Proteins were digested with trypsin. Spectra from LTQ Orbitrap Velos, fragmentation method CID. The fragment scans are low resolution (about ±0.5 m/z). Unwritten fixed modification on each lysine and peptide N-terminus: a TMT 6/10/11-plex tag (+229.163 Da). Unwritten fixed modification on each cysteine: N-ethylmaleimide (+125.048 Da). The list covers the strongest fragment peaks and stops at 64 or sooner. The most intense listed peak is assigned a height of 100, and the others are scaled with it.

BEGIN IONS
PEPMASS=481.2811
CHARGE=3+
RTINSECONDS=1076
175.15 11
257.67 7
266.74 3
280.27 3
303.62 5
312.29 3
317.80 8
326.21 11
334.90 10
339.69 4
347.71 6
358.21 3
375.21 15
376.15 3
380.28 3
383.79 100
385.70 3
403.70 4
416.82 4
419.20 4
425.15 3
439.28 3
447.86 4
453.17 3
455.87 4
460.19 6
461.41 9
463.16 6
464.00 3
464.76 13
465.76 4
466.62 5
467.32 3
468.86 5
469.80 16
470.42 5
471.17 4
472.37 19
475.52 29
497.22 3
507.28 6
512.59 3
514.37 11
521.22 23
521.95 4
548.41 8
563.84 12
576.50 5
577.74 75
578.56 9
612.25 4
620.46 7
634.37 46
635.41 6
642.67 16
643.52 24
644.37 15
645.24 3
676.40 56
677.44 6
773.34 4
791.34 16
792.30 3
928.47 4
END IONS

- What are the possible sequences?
  QRHDGAFLIR
How sure: very high

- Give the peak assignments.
  * 383.79 = b4(2+)
* 577.74 = b8(2+)
* 676.40 = y6
* 634.37 = b9(2+)
* 475.52 = p-H2O(3+)
* 521.22 = b7(2+)
* 791.34 = y7
* 464.76 = y8(2+)
* 326.21 = b3(2+)
* 175.15 = y1
* 514.37 = b2
* 548.41 = y4
* 257.67 = b2(2+)
* 677.44 = y6 M+1
* 447.86 = b6(2+)
* 928.47 = y8
* 358.21 = b1
* 792.30 = y7 M+1

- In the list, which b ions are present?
  b1, b2, b3, b4, b6, b7, b8 and b9.